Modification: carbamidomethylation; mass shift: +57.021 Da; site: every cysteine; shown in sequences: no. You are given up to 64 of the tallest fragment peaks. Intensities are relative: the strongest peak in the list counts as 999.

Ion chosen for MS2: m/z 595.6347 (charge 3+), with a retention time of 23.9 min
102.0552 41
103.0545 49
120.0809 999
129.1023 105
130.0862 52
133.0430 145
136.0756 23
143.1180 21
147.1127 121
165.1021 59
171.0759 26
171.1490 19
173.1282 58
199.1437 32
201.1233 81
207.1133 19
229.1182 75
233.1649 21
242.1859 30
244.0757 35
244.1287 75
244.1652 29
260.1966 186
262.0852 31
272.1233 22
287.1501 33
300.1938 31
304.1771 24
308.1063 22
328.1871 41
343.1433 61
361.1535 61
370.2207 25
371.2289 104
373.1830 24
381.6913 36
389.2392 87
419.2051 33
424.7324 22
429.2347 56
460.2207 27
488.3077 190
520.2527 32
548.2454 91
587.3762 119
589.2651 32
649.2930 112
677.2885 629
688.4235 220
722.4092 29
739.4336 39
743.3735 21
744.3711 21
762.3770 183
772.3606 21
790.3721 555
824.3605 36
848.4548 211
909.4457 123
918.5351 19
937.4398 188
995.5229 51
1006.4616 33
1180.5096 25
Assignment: FRDEELFCTVVELK
Estimated confidence: confident, 99%
Next best: none in contention
PTMs: only the fixed ones
Chemical formula: C80H125N19O25S
Share of listed intensity explained: 89%
Bonds covered: 12 of 13
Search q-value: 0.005
Cleavage: one end was not made by the enzyme
Fragment matches:
Imm-E: 102.06
Imm-F: 120.08
y1-H2O: 129.10
y1-NH3: 130.09
Imm-C(cam): 133.04
y1: 147.11
int VV-CO: 171.15
int TV-CO: 173.13
int VV: 199.14
int TV: 201.12
int VE: 229.12
y2-H2O: 242.19
int CT-H2O: 244.08
y2: 260.20
int CT: 262.09
b2-NH3: 287.15
int TVV: 300.19
b2: 304.18
int FC: 308.11
int VVE: 328.19
int CTV-H2O: 343.14
int CTV: 361.15
y3-H2O: 371.23
y3: 389.24
b3: 419.21
y7 2+: 424.73
int TVVE: 429.23
b7-H2O 2+: 460.22
y4: 488.31
a4: 520.25
b4: 548.25
y5: 587.38
b10 2+: 649.29
b5: 677.29
y6: 688.42
a6: 762.38
b6-H2O: 772.36
b6: 790.37
y7: 848.45
a7: 909.45
b7: 937.44
y8: 995.52
b9-H2O: 1180.51

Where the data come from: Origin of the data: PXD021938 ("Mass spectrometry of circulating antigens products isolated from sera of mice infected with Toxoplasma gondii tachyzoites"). The sample: organism: Mus musculus infected with Toxoplasma gondii; material: serum; treatment: infection with T. gondii RH tachyzoites; time: 60 h post-infection; extract: immunoprecipitation with anti-ESA mouse serum, SDS-PAGE. Proteins were digested with trypsin. Acquisition was done on Q Exactive HF.